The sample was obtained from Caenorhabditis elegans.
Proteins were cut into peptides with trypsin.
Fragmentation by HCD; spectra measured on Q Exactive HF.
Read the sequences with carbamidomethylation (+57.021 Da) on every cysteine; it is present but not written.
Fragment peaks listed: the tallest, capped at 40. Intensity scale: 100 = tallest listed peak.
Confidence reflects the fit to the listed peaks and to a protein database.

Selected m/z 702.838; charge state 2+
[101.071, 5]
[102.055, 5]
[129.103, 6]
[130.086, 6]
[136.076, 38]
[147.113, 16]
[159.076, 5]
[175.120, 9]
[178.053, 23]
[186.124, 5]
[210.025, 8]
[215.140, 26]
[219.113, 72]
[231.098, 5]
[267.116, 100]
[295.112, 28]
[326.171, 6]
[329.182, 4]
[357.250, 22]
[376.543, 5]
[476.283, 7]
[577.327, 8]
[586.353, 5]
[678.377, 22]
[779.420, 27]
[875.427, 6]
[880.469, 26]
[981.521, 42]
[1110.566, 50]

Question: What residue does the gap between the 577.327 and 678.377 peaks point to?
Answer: Gap: 101.050 | Match: threonine (T) | Residue mass: 101.048

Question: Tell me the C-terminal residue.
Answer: R = arginine.

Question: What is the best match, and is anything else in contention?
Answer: YMETTTTTTVTR
Confidence: secure

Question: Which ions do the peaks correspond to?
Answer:
- 267.12: a2
- 1110.57: y10
- 981.52: y9
- 136.08: imm Y
- 295.11: b2
- 779.42: y7
- 880.47: y8
- 678.38: y6
- 175.12: y1
- 577.33: y5
- 476.28: y4
- 102.06: imm E
- 231.10: int. ET